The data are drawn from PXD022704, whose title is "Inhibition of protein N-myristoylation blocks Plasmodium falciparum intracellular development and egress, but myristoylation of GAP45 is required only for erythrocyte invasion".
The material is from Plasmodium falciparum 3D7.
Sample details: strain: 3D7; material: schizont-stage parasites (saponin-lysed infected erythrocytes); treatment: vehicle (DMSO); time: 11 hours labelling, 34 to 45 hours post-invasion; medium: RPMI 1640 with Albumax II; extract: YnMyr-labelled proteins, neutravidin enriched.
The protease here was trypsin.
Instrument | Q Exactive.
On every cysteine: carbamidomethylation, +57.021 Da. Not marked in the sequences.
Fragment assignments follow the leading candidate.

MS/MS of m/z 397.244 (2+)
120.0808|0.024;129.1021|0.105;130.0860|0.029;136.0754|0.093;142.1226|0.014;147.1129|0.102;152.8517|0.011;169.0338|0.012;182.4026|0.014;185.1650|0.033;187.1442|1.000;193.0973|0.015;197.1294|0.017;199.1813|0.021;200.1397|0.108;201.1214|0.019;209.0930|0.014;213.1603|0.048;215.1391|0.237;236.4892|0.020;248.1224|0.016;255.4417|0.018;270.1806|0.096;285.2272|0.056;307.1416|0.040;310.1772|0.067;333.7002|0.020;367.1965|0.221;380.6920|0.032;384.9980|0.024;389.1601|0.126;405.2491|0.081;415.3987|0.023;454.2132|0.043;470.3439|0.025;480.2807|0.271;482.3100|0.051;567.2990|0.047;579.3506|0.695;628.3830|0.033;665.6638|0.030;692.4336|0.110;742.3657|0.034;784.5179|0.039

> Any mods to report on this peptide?
None to report.

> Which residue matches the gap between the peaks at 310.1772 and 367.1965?
Gap 57.0193: glycine (G), residue mass 57.0215.

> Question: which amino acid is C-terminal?
Lysine, symbol K.

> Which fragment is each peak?
y1 +K	147.1129
y2 +Y	310.1772
y3 +G	367.1965
y4 +L	480.2807
y5 +V	579.3506
y6 +L	692.4336
b2 +TL	215.1391
y1-H2O	129.1021
y1-NH3	130.0860
b2-H2O	197.1294
a2	187.1442
int LV-CO	185.1650
int LV	213.1603
int VLG	270.1806
Imm-Y	136.0754

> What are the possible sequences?
1) TLVLGYK (confidence 95%)